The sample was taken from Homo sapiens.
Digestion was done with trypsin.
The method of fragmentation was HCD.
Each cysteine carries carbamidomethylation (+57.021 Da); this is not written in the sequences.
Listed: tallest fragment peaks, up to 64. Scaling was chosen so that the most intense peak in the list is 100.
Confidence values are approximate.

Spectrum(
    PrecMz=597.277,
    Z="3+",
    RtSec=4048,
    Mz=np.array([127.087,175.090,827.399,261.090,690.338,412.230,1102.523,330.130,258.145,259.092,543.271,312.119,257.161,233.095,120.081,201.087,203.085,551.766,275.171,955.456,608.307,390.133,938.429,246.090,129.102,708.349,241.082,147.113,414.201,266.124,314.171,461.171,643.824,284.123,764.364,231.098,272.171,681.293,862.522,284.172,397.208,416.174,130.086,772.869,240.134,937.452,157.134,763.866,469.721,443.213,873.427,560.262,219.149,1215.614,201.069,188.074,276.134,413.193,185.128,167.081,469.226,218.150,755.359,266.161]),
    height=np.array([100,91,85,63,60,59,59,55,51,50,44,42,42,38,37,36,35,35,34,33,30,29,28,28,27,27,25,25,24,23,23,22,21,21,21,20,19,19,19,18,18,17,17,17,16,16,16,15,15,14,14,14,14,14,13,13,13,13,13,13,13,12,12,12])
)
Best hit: [Carbamyl]-AMEEALFQHFMHQK
Match probability: 0.99
Modifications: carbamylation on the N-terminus; Molecular formula: C79H116N22O22S2; Calculated monoisotopic mass: 1788.8076 Da; Explained intensity: 74%; Bonds covered: 12 of 13; Organism: Homo sapiens; Observed mass: 1788.809 Da; Residues whose order the peaks leave open: A1-M2
Interpreted peaks:
ion	m/z
Imm-F	120.081
y1-18	129.102
y1-17	130.086
y1	147.113
internal AL-28	157.134
internal AL	185.128
internal EA	201.087
internal EE-28	231.098
internal ME-28	233.095
internal EE-18	241.082
b2	246.090
y2-18	257.161
y2-17	258.145
internal EE	259.092
internal ME	261.090
internal QH	266.124
y2	275.171
internal FQ	276.134
internal EEA-18	312.119
internal EAL	314.171
internal EEA	330.130
internal MEE	390.133
y3	412.230
internal FQH	413.193
y6^2	414.201
internal HFM	416.174
internal EEAL	443.213
internal MEEA	461.171
y7-17^2	469.721
y4	543.271
y8^2	551.766
internal FQHF	560.262
y9^2	608.307
y10^2	643.824
y5	690.338
y11^2	708.349
y12-18^2	763.866
y12-18^2 M+1	764.364
y12^2	772.869
y6	827.399
y7-17	938.429
y7	955.456
y8	1102.523
y9	1215.614